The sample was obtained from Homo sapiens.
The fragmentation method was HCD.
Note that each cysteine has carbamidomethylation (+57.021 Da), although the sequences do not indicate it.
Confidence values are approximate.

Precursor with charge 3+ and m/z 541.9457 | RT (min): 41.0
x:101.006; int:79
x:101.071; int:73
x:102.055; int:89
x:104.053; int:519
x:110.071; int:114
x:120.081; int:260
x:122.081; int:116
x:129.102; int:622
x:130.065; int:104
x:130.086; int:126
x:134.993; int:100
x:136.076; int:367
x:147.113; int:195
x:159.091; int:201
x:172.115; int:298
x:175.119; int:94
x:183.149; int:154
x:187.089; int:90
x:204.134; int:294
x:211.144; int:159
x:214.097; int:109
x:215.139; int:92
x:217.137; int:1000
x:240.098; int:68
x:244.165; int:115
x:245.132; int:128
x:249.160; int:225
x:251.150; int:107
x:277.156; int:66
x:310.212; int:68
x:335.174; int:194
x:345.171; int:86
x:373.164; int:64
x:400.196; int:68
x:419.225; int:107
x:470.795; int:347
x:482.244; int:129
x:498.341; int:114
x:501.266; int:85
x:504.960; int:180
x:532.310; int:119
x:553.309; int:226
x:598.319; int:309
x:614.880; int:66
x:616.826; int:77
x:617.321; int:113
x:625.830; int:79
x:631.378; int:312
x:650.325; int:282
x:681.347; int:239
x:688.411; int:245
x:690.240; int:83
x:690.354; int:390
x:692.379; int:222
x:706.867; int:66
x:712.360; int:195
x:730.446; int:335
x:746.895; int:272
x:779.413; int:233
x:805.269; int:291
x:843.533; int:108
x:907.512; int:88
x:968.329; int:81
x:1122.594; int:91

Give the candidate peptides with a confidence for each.
MIEQNTKSPLFMGK
How sure: high, 99%
Alternatives: none found

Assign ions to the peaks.
y1 = 147.113; y2 = 204.134; y3 = 335.174; y4 = 482.244; y6 = 692.379; y7 = 779.413; y8 = 907.512; y10 = 1122.594; y11++ = 625.830; y12++ = 690.354; y13++ = 746.895; b2 = 245.132; y1-H2O = 129.102; y1-NH3 = 130.086; y11-H2O++ = 616.826; y11-NH3++ = 617.321; y12-H2O++ = 681.347; a2 = 217.137; imm(Q) = 101.071; imm(E) = 102.055; imm(M) = 104.053; imm(F) = 120.081

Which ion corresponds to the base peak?
m/z 217.137 is identified as a2, representing the first 2 residues (MI), charge 1+, minus CO.